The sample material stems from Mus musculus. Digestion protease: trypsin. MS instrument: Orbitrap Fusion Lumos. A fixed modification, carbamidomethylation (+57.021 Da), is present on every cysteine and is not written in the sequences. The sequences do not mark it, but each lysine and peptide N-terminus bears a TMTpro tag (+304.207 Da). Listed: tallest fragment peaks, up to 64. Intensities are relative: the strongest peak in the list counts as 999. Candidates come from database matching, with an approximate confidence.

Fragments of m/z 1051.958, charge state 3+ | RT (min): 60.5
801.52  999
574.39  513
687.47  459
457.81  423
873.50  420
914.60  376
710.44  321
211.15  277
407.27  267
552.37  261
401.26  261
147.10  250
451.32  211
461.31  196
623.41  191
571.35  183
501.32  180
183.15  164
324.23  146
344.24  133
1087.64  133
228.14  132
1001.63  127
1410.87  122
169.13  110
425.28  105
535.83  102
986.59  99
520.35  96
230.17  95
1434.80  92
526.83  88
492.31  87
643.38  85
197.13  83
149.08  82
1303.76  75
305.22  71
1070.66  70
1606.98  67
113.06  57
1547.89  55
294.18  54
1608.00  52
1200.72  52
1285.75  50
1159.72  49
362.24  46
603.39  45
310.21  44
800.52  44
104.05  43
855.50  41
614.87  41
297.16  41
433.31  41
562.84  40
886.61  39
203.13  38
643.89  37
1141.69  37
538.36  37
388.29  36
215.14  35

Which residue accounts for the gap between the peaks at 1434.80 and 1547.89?
Observed 113.09, residue mass 113.08, matched to leucine or isoleucine (L/I).

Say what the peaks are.
451.32 is y1+, 552.37 is y2+, 623.41 is y3+, 710.44 is y4+, 873.50 is y5+, 986.59 is y6+, 1087.64 is y7+, 1200.72 is y8+, 1410.87 is y10+, 1606.98 is y12+, 362.24 is b1+, 461.31 is b2+, 574.39 is b3+, 687.47 is b4+, 801.52 is b5+, 914.60 is b6+, 1001.63 is b7+, 1159.72 is b9+, 1303.76 is b11+, 1434.80 is b12+, 1547.89 is b13+, 855.50 is y5-H2O+, 1070.66 is b8-H2O+, 1141.69 is b9-H2O+, 1285.75 is b11-H2O+, 433.31 is a2+, 886.61 is a6+, 169.13 is internal PV-CO, 183.15 is internal LP-CO, 197.13 is internal PV, 211.15 is internal LP, 215.14 is internal LT, 228.14 is internal LN, 294.18 is internal PVP, 310.21 is internal LPV, 324.23 is internal PLL, 407.27 is internal LPVP, 425.28 is internal PLLT, 520.35 is internal PVPLL, 538.36 is internal PLLTI, 104.05 is imm M, 305.22 is intact tag

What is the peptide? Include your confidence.
GVILNISSASGMLPVPLLTIYSATK
ID confidence: 99%

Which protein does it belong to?
Very-long-chain 3-oxoacyl-CoA reductase (Hsd17b12, O70503), residues 182 to 206.

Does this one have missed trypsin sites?
No.